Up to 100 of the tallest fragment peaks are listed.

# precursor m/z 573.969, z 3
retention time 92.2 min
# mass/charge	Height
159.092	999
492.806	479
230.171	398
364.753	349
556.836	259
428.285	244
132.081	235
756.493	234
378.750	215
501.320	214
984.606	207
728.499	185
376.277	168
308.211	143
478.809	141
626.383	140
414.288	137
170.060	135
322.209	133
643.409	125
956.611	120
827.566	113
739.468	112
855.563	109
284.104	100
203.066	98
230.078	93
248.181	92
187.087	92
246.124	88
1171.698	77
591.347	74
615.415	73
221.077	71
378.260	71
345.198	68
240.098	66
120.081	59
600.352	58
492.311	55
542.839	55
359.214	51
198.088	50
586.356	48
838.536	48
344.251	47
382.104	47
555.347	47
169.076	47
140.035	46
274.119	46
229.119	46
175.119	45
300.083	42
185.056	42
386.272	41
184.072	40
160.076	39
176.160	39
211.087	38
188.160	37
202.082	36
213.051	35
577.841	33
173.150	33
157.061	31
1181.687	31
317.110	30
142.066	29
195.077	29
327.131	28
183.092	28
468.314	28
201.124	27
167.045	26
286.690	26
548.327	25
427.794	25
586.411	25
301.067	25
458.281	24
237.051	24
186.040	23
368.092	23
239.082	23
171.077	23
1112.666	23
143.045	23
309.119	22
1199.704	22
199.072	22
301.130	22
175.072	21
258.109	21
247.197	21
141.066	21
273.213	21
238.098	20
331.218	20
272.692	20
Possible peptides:
  [+229.1629]-RVSAIVEQSWNDS	0.99
Mods: a TMT 6/10/11-plex tag on the N-terminus
Formula: C71[13C]4H119N20[15N]O25
Monoisotopic mass: 1718.8791 Da
Bond coverage: 9 of 12
Protein match: Ubiquitin-conjugating enzyme E2 B (Ube2b, P63147)
Position in protein: 140-152
Measured neutral mass: 1718.885 Da
Residues whose order the peaks leave open: V2-S3, W10-N11, D12-S13
Explained peaks: Imm-W 159.09, int. VE-CO 201.12, int. ND-CO 202.08, y_2-H2O+ 203.07, y_2+ 221.08, int. VE 229.12, int. ND 230.08, intact tag 230.17, int. EQ-H2O 240.10, int. SW-CO 246.12, int. EQ 258.11, int. SW 274.12, b_3++ 286.69, int. WN 301.13, y_3-H2O+ 317.11, b_4++ 322.21, b_5++ 378.75, b_1+ 386.27, b_6++ 428.29, b_2-NH3+ 468.31, b_7++ 492.81, b_8-NH3++ 548.33, b_3-NH3+ 555.35, b_8++ 556.84, b_9-H2O++ 591.35, b_9++ 600.35, a_4+ 615.42, b_4-NH3+ 626.38, b_4+ 643.41, a_5+ 728.50, b_5-NH3+ 739.47, b_5+ 756.49, a_6+ 827.57, b_6-NH3+ 838.54, b_6+ 855.56, a_7+ 956.61, b_7+ 984.61, b_8+ 1112.67, a_9+ 1171.70, b_9-H2O+ 1181.69, b_9+ 1199.70

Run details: This sample is of Mus musculus origin. The study asks which phosphorylation sites in mouse cortical neurons depend on the kinase SLK. Cultured neurons were transduced with control or shRNA against Slk lentivirus (5 replicates each), TMT10plex-labelled, combined, phospho-enriched and fractionated, so each run holds all conditions mixed. Sample details: material: cultured cortical neurons; time: 14-15 days in vitro; medium: Basal Medium Eagle with B-27, FBS, glucose, L-glutamine; extract: phosphopeptide enrichment; mixed conditions: control vector (channels 126-128C) and Slk knockdown shRNA (channels 129N-131). Digested with trypsin. Note that the data were acquired on Q Exactive with HCD fragmentation.